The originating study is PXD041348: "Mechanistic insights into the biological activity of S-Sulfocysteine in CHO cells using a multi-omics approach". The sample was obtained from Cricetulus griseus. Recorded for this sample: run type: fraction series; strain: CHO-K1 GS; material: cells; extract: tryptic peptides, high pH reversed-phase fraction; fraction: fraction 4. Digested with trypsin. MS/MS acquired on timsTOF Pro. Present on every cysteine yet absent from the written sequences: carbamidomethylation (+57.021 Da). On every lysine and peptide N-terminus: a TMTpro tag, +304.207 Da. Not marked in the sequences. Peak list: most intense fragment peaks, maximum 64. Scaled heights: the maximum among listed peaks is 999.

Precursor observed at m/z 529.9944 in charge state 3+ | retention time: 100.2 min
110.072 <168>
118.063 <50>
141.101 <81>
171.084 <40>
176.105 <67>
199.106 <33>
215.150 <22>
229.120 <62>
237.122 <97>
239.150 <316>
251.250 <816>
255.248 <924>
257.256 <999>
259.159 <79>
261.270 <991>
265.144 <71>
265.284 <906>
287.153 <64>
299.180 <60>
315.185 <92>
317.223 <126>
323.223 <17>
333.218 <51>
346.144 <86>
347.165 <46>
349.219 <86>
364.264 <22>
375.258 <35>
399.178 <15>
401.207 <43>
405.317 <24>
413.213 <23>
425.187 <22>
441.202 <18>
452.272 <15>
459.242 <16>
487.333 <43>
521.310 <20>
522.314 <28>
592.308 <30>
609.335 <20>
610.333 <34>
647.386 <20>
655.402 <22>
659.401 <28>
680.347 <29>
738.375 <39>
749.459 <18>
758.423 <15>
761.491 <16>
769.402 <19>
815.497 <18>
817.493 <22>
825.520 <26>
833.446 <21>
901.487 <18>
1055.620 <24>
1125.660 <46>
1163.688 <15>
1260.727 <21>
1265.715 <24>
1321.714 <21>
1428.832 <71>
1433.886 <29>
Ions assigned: 609.335 -> y(5), 738.375 -> y(6), 592.308 -> y(5)-NH3, 833.446 -> y(7)-H2O, 655.402 -> b(6)-NH3^2+
Putative peptide: KLESFLSR
Confidence: 90%
Competing matches: none in contention
Mods: only the fixed ones
Theoretical neutral mass: 1586.9641 Da
Mass error: -1.7 ppm
Bonds covered: 2 of 7
Observed mass: 1586.961 Da
Order not fixed by the main ion series: K1-L2, S4-R8